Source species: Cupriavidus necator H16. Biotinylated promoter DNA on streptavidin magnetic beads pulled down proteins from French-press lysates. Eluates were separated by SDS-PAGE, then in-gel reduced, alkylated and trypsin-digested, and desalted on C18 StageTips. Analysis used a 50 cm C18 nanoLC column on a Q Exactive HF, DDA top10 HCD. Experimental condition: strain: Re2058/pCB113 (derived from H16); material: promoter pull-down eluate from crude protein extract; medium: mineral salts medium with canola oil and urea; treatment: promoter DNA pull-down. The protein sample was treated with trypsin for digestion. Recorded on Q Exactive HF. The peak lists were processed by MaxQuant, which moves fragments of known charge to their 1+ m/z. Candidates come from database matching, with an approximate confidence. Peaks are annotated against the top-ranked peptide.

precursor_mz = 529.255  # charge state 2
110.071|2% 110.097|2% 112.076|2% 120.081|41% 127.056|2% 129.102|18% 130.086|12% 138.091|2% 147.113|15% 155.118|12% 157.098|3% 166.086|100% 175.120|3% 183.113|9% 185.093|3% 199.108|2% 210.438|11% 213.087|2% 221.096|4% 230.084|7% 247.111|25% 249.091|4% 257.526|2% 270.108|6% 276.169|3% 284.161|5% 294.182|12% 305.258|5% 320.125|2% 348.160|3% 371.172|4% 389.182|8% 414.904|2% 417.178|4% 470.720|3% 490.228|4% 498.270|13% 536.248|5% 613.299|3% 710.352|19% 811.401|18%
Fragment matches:
- y1, 147.113
- y2, 294.182
- y4, 498.270
- y5, 613.299
- y6, 710.352
- y7, 811.401
- b2, 247.111
- b3, 348.160
- y1-H2O, 129.102
- y1-NH3, 130.086
- y2-H2O, 276.169
- y8-H2O++, 470.720
- b2-CH4SO, 183.113
- b3-CH4SO, 284.161
- int. PD-CO, 185.093
- int. TP, 199.108
- int. PD, 213.087
- int. M[Oxidation]T-CO, 221.096
- int. M[Oxidation]T, 249.091
- int. PDG, 270.108
- int. DGF, 320.125
- int. PDGF, 417.178
- Imm-F, 120.081
Plausible peptides: {"VM[Oxidation]TPDGFFK": "very high"}
Explained intensity: 56%; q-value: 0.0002; Source protein: Long-chain-fatty-acid--CoA ligase (fadD3, Q0K6K9); Protein positions: 431-439; Observed mass: 1056.495 Da